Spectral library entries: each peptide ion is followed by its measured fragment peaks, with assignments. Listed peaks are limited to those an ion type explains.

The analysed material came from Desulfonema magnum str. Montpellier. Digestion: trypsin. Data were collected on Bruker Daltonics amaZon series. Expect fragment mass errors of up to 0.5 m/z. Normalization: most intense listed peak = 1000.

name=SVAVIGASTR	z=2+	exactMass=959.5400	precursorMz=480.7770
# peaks
186.9[132] [b2]
276.1[134] [y2]
329.2[64] [a4]
339.1[136] [b4-H2O]
357.2[357] [b4]
363.2[289] [y3]
387.8[85] [y8^2]
470.3[354] [b5]
471.7[1000] [p-H2O^2]
491.4[724] [y5]
509.3[108] [b6-H2O]
527.3[382] [b6]
598.4[154] [b7]
604.4[684] [y6]
685.5[115] [b8]
703.4[77] [y7]
774.5[316] [y8]
//
Assignment confidence: 99%

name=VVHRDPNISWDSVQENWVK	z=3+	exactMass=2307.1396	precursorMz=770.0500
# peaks
466.5[129] [b8^2]
602.8[224] [b10^2]
660.8[197] [b11^2]
695.2[176] [b12-H2O^2 or b12-NH3^2]
744.8[134] [b13-H2O^2 or b13-NH3^2]
764.2[1000] [p-H2O^3]
803.5[212] [y6]
902.4[104] [y7]
939.0[135] [b16^2]
972.5[390] [y8-NH3]
987.2[139] [y16^2]
1032.4[102] [b17^2]
1633.8[259] [b14]
//
Assignment confidence: 99%